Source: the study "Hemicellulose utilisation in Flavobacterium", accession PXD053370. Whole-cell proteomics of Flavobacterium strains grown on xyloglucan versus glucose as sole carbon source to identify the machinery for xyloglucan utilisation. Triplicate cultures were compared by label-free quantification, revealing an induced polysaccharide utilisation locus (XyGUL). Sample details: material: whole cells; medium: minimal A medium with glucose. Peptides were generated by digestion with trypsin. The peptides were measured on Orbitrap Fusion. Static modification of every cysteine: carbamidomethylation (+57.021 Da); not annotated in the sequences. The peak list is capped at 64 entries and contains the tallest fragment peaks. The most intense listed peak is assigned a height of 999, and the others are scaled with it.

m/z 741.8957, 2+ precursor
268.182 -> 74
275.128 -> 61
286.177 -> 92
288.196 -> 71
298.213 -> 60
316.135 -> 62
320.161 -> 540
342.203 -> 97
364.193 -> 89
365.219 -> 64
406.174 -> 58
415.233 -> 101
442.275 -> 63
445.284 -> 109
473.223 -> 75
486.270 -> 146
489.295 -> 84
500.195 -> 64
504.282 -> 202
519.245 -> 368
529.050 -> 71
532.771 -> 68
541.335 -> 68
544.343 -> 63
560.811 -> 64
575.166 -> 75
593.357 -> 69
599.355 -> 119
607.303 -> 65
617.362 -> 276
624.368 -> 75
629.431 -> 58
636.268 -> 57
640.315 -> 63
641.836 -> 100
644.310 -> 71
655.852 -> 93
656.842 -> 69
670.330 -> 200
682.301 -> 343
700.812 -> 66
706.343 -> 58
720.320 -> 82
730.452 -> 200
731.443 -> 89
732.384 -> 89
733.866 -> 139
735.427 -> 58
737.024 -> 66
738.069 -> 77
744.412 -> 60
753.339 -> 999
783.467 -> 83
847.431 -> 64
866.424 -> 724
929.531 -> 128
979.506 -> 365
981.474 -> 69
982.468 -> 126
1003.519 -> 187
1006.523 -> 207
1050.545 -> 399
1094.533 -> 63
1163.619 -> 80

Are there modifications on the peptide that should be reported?
Negative.

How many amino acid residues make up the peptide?
Residues: 14.

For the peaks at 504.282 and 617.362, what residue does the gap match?
For a gap of 113.080, the match is leucine or isoleucine (L/I), with residue mass 113.084.

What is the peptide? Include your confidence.
TAFIALLAYADGEK - secure, 99%

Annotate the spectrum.
753.339 y7+
866.424 y8+
320.161 b3+
1050.545 y10+
519.245 y5+
979.506 y9+
682.301 y6+
617.362 b6+
504.282 b5+
730.452 b7+
486.270 b5-H2O+
599.355 b6-H2O+
415.233 b4-H2O+
655.852 y12++
783.467 b8-H2O+
1163.619 y11+
298.213 internal IAL